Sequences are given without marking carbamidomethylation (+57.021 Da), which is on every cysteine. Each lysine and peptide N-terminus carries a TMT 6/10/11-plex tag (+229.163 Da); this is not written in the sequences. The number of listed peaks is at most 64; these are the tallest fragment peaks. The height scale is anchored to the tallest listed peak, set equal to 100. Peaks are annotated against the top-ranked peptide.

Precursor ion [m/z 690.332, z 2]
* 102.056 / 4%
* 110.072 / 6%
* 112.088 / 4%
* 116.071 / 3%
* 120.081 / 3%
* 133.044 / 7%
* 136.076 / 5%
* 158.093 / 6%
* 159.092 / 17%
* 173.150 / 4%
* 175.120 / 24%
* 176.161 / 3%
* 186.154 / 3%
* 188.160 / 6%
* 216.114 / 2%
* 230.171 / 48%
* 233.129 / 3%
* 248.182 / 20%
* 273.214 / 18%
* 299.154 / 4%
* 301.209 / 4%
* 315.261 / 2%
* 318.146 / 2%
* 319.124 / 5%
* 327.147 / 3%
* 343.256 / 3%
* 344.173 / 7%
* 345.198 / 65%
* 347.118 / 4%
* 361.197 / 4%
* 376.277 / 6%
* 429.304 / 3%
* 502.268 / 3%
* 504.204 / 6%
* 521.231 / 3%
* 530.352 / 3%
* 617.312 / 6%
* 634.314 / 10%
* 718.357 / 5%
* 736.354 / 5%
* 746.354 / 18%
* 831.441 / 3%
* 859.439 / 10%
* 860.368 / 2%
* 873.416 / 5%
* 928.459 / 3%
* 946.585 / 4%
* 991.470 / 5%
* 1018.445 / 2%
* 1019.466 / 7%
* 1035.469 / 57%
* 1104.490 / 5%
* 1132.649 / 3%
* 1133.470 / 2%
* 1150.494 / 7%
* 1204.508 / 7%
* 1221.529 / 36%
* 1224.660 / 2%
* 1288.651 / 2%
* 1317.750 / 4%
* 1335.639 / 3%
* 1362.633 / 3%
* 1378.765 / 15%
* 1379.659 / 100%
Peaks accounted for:
1379.659	parent
345.198	b1
1035.469	y8
230.171	tag ion
175.120	y1
746.354	b5
159.092	W immonium
634.314	y4
859.439	b6
1019.466	b7
133.044	C(cam) immonium
344.173	y2-NH3
504.204	y3-NH3
158.093	y1-NH3
617.312	b4
991.470	a7
718.357	a5
112.088	R-NH3 immonium
102.056	E immonium
361.197	y2
831.441	a6
521.231	y3
860.368	y6-NH3
1018.445	y8-NH3
Rank 1: N(+0.98)GTNELCWR, confident, 99%
Modifications: deamidation on N1
Elemental formula: C55[13C]4H91N16[15N]O19S
Cleavages seen: 6 of 8
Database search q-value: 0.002
Neutral mass: 1378.649 Da

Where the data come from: Sampled organism(s): Cupriavidus necator H16. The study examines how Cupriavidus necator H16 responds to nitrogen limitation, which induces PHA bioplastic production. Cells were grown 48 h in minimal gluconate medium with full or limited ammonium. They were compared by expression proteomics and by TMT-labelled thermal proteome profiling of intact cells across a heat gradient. Sample conditions: strain: H16; material: cells. The peptides come from proteins digested with trypsin. What were the spectra measured on? Q Exactive. Fragment peaks have been charge-reduced to 1+ wherever their charge could be determined.